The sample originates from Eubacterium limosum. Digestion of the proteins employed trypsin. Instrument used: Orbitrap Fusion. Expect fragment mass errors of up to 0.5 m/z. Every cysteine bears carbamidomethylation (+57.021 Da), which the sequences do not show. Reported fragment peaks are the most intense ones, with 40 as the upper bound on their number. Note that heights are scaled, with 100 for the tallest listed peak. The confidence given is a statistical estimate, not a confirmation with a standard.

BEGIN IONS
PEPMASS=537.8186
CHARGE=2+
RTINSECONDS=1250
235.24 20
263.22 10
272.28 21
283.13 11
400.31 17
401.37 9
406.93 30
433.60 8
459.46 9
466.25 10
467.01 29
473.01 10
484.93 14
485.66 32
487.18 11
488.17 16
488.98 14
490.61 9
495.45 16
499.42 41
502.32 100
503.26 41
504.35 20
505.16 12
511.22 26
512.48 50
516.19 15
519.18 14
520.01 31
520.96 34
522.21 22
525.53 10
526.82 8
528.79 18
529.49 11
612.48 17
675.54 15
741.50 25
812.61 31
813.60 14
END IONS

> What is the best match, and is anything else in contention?
VYAELVKPR
Confidence in the match: 0.99

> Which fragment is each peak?
235.24 a2, 263.22 b2, 272.28 y2, 400.31 y3, 406.93 y7^2+, 499.42 y4, 528.79 p-H2O^2+, 612.48 y5, 675.54 b6, 741.50 y6, 812.61 y7, 813.60 y7 M+1

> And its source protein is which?
4Fe-4S binding protein (B2M23_04650, A0AAC9QSE2), residues 108 to 116.